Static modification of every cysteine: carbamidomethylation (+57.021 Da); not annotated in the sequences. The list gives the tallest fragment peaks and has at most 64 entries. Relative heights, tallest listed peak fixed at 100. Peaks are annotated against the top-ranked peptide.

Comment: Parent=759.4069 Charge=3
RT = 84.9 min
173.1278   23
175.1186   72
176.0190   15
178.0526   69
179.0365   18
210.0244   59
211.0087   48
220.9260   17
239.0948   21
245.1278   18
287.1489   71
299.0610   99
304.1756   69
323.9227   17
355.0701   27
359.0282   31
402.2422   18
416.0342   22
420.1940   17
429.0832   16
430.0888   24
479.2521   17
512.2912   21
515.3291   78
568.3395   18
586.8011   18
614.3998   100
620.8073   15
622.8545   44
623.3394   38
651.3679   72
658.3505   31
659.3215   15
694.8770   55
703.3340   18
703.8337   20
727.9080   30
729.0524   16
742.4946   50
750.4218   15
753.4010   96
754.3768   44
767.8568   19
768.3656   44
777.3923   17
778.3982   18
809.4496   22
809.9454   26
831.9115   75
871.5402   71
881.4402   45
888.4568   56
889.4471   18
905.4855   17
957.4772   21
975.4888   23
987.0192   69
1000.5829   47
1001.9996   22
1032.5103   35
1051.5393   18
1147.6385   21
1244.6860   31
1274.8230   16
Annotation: 175.1186 (y1), 245.1278 (int PF), 287.1489 (b2-NH3), 304.1756 (b2), 402.2422 (y3), 479.2521 (b8-H2O++), 515.3291 (y4), 614.3998 (y5), 622.8545 (y10++), 651.3679 (y11++), 658.3505 (y17+++), 659.3215 (b5), 694.8770 (y12++), 703.3340 (b12++), 703.8337 (b12++ 13C), 742.4946 (y6), 750.4218 (y13-NH3++), 753.4010 (p-H2O+++), 767.8568 (b13++), 809.4496 (y14++), 809.9454 (y14++ 13C), 831.9115 (b14++), 871.5402 (y7), 881.4402 (b15++), 888.4568 (b7), 957.4772 (b8-H2O), 975.4888 (b8), 987.0192 (y17++), 1000.5829 (y8), 1001.9996 (b17++), 1032.5103 (b9), 1051.5393 (b18++), 1147.6385 (y9), 1244.6860 (y10)
Candidate peptides:
1. FRPEETKSGPFEEKVIQVR	very strong
Mods: none
Molecular formula: C102H162N28O31
Theoretical neutral mass: 2275.1961 Da
Error: +1.2 ppm
Bond coverage: 14 of 18
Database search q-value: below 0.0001
Source protein: Large ribosomal subunit protein uL2m (MRPL2, Q5T653)
Protein positions: 112-130
Measured neutral mass: 2275.199 Da
Order taken from the database: F1-R2, P3-E5, T6-K7

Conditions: The study covers Homo sapiens and Mus musculus. The peptides result from digestion with trypsin. Instrument for these spectra: Q Exactive.